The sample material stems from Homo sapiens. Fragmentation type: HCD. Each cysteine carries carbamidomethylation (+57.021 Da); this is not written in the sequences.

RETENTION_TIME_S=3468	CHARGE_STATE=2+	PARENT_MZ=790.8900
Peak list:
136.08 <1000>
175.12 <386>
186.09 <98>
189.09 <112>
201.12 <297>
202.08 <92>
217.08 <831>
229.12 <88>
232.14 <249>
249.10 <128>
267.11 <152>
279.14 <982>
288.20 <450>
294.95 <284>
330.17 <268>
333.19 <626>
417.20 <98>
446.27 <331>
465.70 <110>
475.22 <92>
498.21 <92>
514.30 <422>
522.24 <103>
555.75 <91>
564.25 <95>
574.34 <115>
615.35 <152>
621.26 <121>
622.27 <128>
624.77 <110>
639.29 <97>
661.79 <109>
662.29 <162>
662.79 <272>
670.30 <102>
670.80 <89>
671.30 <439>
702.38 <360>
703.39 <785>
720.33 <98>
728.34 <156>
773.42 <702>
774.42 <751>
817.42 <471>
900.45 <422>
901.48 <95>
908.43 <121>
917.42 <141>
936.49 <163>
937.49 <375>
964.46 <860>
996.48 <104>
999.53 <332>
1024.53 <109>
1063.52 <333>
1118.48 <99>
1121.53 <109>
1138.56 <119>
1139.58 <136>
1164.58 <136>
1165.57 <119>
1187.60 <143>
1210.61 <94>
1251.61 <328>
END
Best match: SELSTVM[+15.9949]NEQITGR
Match confidence: confident
Modified residues: oxidation on M7
Formula: C63H109N19O26S
Error: +9.0 ppm
From protein: Dedicator of cytokinesis protein 10 (DOCK10, Q96BY6)
Position in protein: 2139-2152
Species: Homo sapiens
Observed mass: 1579.765 Da
Interpreted peaks: 175.12 is y(1), 232.14 is y(2), 333.19 is y(3), 446.27 is y(4), 574.34 is y(5), 703.39 is y(6), 817.42 is y(7), 964.46 is y(8), 1063.52 is y(9), 1164.58 is y(10), 1251.61 is y(11), 217.08 is b(2), 330.17 is b(3), 417.20 is b(4), 999.53 is y(9)-CH4SO, 1187.60 is y(11)-CH4SO, 1118.48 is b(10)-NH3, 189.09 is a(2)